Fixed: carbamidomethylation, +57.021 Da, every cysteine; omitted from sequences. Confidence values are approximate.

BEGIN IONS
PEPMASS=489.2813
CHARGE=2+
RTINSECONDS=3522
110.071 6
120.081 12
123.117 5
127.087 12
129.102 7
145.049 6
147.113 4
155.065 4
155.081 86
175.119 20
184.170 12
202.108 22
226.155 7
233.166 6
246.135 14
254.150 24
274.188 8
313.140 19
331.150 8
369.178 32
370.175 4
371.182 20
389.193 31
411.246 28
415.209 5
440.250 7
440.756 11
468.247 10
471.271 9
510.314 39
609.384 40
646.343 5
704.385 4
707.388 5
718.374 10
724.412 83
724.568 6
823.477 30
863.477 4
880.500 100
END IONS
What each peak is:
y1 +R 175.119
y2 +V 274.188
y3 +H 411.246
y4 +V 510.314
y5 +V 609.384
y6 +D 724.412
y7 +V 823.477
y8 +G 880.500
y8++ 440.756
b2 +PG 155.081
b3 +V 254.150
b4 +D 369.178
b5 +V 468.247
y6-NH3 707.388
y8-NH3 863.477
a2 127.087
a3 226.155
a5 440.250
imm(H) 110.071
Proposed peptide: PGVDVVHVR
Confidence: very high, 99%
Theoretical neutral mass: 976.5454 Da; Intensity explained: 72%; Cleavages seen: 8 of 8; Observed mass: 976.548 Da; Order not shown by the fragments: none

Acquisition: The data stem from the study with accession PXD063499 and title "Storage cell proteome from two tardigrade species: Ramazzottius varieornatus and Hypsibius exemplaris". Species listed for the study: Ramazzottius varieornatus and Hypsibius exemplaris. Recorded for this sample: material: storage cells; treatment: starved 48 h. Protease for the digest: trypsin. Fragment spectra were generated by HCD and measured on Orbitrap Exploris 480.